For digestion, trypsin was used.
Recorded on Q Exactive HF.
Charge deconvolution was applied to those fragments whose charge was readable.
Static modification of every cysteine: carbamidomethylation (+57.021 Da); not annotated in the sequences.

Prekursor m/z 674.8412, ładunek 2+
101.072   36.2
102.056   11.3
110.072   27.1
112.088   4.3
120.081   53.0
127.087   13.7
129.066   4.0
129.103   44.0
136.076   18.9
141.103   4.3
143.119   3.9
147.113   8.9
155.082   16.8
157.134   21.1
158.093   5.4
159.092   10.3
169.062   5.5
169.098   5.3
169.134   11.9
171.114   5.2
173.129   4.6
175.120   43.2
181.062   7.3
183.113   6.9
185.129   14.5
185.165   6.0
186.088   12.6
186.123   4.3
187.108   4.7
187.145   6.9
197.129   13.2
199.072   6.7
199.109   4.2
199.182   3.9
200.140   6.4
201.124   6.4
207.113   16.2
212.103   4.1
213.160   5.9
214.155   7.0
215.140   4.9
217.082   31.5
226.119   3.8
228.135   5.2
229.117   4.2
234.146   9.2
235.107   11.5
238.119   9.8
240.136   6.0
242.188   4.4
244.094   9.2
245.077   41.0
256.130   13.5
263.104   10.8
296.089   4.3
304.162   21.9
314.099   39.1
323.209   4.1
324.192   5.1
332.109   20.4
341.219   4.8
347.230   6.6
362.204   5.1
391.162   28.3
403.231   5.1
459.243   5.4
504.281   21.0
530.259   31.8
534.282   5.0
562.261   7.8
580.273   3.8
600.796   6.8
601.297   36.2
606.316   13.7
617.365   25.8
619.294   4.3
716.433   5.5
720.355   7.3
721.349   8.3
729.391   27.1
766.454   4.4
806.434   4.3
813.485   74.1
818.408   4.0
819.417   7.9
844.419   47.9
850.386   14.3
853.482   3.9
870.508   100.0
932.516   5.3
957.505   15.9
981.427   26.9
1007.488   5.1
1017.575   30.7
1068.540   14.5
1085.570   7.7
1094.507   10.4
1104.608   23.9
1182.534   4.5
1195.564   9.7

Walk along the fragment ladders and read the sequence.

In neutral form, the 2+ precursor at m/z 674.8412 has a mass of 1347.668 Da.

y ions in order from the C-terminus, measured from water plus a proton (19.018):
y1 175.120: +156.102 = R
y2 304.162: +129.042 = E
y3 403.231: +99.069 = V
y4 504.281: +101.050 = T
y5 617.365: +113.084 = L/I
y6 716.433: +99.068 = V
y7 813.485: +97.052 = P
y8 870.508: +57.023 = G
y9 1017.575: +147.067 = F
y10 1104.608: +87.033 = S
MH+ - last y ion: 244.07 = a gap that fits D + E (order open)

The b series goes from the N-terminus, and its starting value is a proton (1.007):
b2 245.077: +244.070 = a gap that fits D + E, or M(+15.99) + P (order open)
b3 332.109: +87.032 = S

What the steps support is {244.070}SFGPVLTVER; they leave the rest open. Read L as L or I.

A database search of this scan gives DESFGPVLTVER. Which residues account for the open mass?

- DE: calculated 244.070, observed 244.070
Total: 1347.667 Da calculated, 1347.668 Da from the precursor.

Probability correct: 99%
Assignments: E immonium (102.056); R-17 immonium (112.088); F immonium (120.081); y1-17 (158.093); y1 (175.120); a2 (217.082); b2 (245.077); y2 (304.162); b3-18 (314.099); b3 (332.109); y3 (403.231); y4 (504.281); y5 (617.365); y6 (716.433); y7 (813.485); y8-17 (853.482); y8 (870.508); y9 (1017.575); y10 (1104.608)